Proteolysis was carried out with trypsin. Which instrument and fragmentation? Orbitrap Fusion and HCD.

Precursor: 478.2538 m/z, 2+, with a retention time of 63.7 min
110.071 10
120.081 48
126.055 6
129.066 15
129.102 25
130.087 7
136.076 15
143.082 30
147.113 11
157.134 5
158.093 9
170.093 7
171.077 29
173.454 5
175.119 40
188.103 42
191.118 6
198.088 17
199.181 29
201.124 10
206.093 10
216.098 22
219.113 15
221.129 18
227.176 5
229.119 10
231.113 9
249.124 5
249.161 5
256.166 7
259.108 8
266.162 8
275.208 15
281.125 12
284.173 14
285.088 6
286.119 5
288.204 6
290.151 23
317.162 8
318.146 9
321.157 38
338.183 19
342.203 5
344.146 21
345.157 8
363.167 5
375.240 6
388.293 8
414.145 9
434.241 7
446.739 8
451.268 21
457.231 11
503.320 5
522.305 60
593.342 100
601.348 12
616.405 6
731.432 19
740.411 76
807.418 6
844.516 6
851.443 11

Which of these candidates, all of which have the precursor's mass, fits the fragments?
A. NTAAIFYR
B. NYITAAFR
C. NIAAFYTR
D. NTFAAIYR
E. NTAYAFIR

Selected: D, NTFAAIYR. Matching the b and y ions to the spectrum gives 4 for A, 1 for B, 1 for C, 8 for D and 4 for E.

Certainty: firm
Assignments:
y1 175.119
y2 338.183
y3 451.268
y4 522.305
y5 593.342
y6 740.411
b2 216.098
b3 363.167
y1-NH3 158.093
y2-NH3 321.157
y3-NH3 434.241
b2-H2O 198.088
b3-H2O 345.157
a2 188.103
int. AA 143.082
int. FA-CO 191.118
int. FA 219.113
int. TF-CO 221.129
int. TF-H2O 231.113
int. TF 249.124
int. AAI 256.166
int. FAA 290.151
immonium F 120.081
immonium Y 136.076